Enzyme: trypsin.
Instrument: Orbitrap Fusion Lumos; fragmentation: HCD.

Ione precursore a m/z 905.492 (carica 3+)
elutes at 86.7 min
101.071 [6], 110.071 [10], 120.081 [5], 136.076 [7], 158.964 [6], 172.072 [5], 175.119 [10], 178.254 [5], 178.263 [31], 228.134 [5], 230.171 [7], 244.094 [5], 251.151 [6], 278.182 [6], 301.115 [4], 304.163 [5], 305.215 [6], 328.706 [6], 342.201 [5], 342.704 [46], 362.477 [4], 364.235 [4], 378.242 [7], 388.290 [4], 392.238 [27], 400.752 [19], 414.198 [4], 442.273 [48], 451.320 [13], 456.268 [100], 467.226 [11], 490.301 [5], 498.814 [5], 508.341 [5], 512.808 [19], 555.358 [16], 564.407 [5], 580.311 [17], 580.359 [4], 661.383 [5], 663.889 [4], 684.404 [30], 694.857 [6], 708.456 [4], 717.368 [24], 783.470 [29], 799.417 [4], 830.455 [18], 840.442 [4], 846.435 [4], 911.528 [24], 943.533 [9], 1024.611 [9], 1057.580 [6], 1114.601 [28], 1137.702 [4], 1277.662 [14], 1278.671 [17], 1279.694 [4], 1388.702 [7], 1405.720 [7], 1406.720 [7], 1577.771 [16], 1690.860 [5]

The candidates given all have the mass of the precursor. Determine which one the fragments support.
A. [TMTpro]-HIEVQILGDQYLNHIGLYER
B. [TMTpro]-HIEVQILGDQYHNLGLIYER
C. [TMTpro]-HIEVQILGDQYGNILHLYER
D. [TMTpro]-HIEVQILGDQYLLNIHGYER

[TMTpro]-HIEVQILGDQYGNILHLYER, option C. Looking at matched b and y ions, we get 21 for A, 21 for B, 25 for C and 20 for D.

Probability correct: 99%
Fragment ions: [(101.071, "imm(Q)"), (110.071, "imm(H)"), (136.076, "imm(Y)"), (172.072, "internal GN"), (175.119, "y(1)"), (228.134, "internal VQ"), (244.094, "internal DQ"), (251.151, "internal LH"), (278.182, "b(2)^2"), (301.115, "internal GDQ"), (304.163, "y(2)"), (305.215, "whole tag"), (342.201, "internal IEV"), (342.704, "b(3)^2"), (364.235, "internal ILH"), (392.238, "b(4)^2"), (414.198, "internal LGDQ"), (442.273, "b(1)"), (456.268, "b(5)^2"), (467.226, "y(3)"), (512.808, "b(6)^2"), (555.358, "b(2)"), (580.311, "y(4)"), (684.404, "b(3)"), (694.857, "y(11)-NH3^2"), (717.368, "y(5)"), (783.470, "b(4)"), (830.455, "y(6)"), (911.528, "b(5)"), (943.533, "y(7)"), (1024.611, "b(6)"), (1057.580, "y(8)"), (1114.601, "y(9)"), (1137.702, "b(7)"), (1277.662, "y(10)"), (1278.671, "y(10)+i"), (1388.702, "y(11)-NH3"), (1405.720, "y(11)"), (1406.720, "y(11)+i"), (1577.771, "y(13)"), (1690.860, "y(14)")]